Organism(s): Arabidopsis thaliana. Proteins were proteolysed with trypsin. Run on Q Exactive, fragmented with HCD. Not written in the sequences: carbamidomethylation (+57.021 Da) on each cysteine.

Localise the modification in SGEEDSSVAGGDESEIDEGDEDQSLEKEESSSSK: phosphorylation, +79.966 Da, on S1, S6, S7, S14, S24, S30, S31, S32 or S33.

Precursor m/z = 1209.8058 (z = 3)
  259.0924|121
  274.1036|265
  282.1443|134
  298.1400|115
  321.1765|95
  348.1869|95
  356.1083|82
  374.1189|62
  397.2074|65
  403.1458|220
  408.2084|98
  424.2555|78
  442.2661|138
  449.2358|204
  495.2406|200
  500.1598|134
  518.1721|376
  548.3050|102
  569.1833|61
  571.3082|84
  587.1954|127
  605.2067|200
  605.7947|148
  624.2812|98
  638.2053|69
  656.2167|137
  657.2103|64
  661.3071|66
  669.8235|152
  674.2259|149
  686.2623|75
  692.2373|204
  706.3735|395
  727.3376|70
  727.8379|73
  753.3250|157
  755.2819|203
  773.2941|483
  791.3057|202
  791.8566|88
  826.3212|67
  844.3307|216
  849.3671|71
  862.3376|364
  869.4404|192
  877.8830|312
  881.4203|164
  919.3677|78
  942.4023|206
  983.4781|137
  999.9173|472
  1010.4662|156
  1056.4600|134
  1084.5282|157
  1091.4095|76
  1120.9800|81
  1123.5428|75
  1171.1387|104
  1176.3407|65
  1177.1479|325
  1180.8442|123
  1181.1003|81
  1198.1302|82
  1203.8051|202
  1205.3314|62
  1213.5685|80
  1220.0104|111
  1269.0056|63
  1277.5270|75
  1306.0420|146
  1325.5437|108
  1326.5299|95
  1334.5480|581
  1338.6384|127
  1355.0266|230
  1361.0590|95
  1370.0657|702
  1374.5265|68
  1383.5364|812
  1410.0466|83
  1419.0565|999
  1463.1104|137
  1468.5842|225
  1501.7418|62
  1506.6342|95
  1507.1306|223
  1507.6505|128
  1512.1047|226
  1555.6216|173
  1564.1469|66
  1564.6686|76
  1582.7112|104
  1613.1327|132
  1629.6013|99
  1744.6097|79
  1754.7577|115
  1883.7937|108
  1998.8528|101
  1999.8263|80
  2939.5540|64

The position is S14, as in SGEEDSSVAGGDES[+79.9663]EIDEGDEDQSLEKEESSSSK. S14 accounts for b_9 at 862.3376, y_25++ at 1383.5364 and y_26++ at 1419.0565, which S7 cannot do. Putting the modification on S14 matches b_9 at 862.3376, y_25++ at 1383.5364 and y_26++ at 1419.0565; putting it on S6 does not. With the modification on S14 there is a fit to y_16++ at 877.8830, y_17++ at 942.4023 and y_18++ at 999.9173; with it on S24 there is not.

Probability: 0.99
Fragment ions:
| m/z | ion |
|---|---|
| 259.0924 | internal EE |
| 274.1036 | b_3 |
| 321.1765 | y_3 |
| 356.1083 | internal EED-H2O |
| 374.1189 | internal EED |
| 403.1458 | b_4 |
| 408.2084 | y_4 |
| 495.2406 | y_5 |
| 500.1598 | b_5-H2O |
| 518.1721 | b_5 |
| 587.1954 | b_6-H2O |
| 605.2067 | b_6 |
| 605.7947 | y_11++ |
| 624.2812 | y_6 |
| 661.3071 | y_12-NH3++ |
| 669.8235 | y_12++ |
| 674.2259 | b_7-H2O |
| 692.2373 | b_7 |
| 727.3376 | y_13++ |
| 727.8379 | y_13++ 13C |
| 753.3250 | y_7 |
| 773.2941 | b_8-H2O |
| 791.3057 | b_8 |
| 791.8566 | y_14++ |
| 844.3307 | b_9-H2O |
| 849.3671 | y_15++ |
| 862.3376 | b_9 |
| 877.8830 | y_16++ |
| 881.4203 | y_8 |
| 919.3677 | b_10 |
| 942.4023 | y_17++ |
| 999.9173 | y_18++ |
| 1010.4662 | y_9 |
| 1056.4600 | y_19++ |
| 1091.4095 | b_12 |
| 1120.9800 | y_20++ |
| 1123.5428 | y_10 |
| 1177.1479 | p-H3PO4+++ |
| 1203.8051 | p-H2O+++ |
| 1220.0104 | y_22-H3PO4++ |
| 1269.0056 | y_22++ |
| 1277.5270 | y_23-H3PO4++ |
| 1306.0420 | y_24-H3PO4++ |
| 1334.5480 | y_25-H3PO4++ |
| 1338.6384 | y_12 |
| 1355.0266 | y_24++ |
| 1370.0657 | y_26-H3PO4++ |
| 1374.5265 | y_25-H2O++ |
| 1383.5364 | y_25++ |
| 1410.0466 | y_26-H2O++ |
| 1419.0565 | y_26++ |
| 1463.1104 | y_28-H3PO4++ |
| 1468.5842 | y_27++ |
| 1506.6342 | y_29-H3PO4++ |
| 1507.1306 | y_29-H3PO4++ 13C |
| 1512.1047 | y_28++ |
| 1555.6216 | y_29++ |
| 1564.1469 | y_30-H3PO4++ |
| 1582.7112 | y_14 |
| 1613.1327 | y_30++ |
| 1744.6097 | b_17 |
| 1754.7577 | y_16 |
| 1883.7937 | y_17 |